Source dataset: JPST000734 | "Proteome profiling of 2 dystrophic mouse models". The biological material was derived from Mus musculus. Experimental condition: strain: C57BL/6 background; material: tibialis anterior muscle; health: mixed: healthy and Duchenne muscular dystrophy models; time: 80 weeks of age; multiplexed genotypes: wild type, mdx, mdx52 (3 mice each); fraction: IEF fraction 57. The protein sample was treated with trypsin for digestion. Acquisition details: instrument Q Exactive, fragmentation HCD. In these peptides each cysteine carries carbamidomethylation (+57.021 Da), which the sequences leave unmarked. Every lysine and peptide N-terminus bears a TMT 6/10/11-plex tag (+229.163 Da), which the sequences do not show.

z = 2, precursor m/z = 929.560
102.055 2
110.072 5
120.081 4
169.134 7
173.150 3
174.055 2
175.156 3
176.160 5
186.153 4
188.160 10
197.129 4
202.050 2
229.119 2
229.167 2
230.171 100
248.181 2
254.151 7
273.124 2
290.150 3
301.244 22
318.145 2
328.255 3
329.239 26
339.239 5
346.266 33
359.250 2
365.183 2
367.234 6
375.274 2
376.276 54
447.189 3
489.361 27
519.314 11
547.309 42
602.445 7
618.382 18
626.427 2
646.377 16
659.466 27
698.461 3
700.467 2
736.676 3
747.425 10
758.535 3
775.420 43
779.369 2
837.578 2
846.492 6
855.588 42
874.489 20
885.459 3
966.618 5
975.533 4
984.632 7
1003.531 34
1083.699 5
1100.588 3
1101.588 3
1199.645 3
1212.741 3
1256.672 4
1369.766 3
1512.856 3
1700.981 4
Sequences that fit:
1. VW(diox)VEVEPVGLLK (0.90)
Calculated mass: 1857.1017 Da
Matched intensity: 84%
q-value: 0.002
Organism: Mus musculus
Ions assigned:
| m/z | ion |
|---|---|
| 102.055 | Imm-E |
| 169.134 | internal PV-CO |
| 197.129 | internal PV |
| 229.119 | internal VE |
| 230.171 | tag ion |
| 254.151 | internal PVG |
| 290.150 | internal W(diox)V-CO |
| 301.244 | a1 |
| 318.145 | internal W(diox)V |
| 329.239 | b1 |
| 359.250 | y1-NH3 |
| 367.234 | internal PVGL |
| 376.276 | y1 |
| 447.189 | internal W(diox)VE |
| 489.361 | y2 |
| 519.314 | a2 |
| 547.309 | b2 |
| 602.445 | y3 |
| 618.382 | a3 |
| 646.377 | b3 |
| 659.466 | y4 |
| 747.425 | a4 |
| 758.535 | y5 |
| 775.420 | b4 |
| 846.492 | a5 |
| 855.588 | y6 |
| 874.489 | b5 |
| 966.618 | y7-H2O |
| 975.533 | a6 |
| 984.632 | y7 |
| 1003.531 | b6 |
| 1083.699 | y8 |
| 1100.588 | b7 |
| 1101.588 | b7 isotope |
| 1199.645 | b8 |
| 1212.741 | y9 |
| 1256.672 | b9 |
| 1369.766 | b10 |
| 1512.856 | y11-NH3 |